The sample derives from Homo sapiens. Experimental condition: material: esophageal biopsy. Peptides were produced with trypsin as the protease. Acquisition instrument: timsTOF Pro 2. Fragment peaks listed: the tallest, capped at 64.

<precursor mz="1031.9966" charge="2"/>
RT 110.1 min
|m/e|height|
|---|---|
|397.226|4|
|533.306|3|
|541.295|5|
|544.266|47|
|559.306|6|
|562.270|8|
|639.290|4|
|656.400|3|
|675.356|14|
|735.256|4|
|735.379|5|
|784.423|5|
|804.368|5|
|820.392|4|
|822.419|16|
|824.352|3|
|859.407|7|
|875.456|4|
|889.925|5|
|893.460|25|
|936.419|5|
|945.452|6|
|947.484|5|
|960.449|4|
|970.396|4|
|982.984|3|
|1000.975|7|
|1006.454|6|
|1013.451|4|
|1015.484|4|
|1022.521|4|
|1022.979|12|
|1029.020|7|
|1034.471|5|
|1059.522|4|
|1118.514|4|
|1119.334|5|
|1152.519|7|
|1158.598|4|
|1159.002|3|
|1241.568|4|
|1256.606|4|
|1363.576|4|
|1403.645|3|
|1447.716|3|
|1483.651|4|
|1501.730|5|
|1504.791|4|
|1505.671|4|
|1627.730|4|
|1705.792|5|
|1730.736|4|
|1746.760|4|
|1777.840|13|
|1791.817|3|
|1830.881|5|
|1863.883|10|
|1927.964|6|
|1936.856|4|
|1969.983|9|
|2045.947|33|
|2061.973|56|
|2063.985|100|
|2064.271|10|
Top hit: LSASSLTM[Oxidation]ESFAFLW[Oxidation]AGGR
Probability correct: 70%
Measured neutral mass: 2061.979 Da
Fragment assignments:
893.460 y8
822.419 y7
675.356 y6
1022.979 precursor-H2O++
562.270 y5
1152.519 b11-H2O
559.306 b6
936.419 b9
541.295 b6-H2O
1501.730 b14
1256.606 y11
1241.568 b12
1791.817 y16
1403.645 y12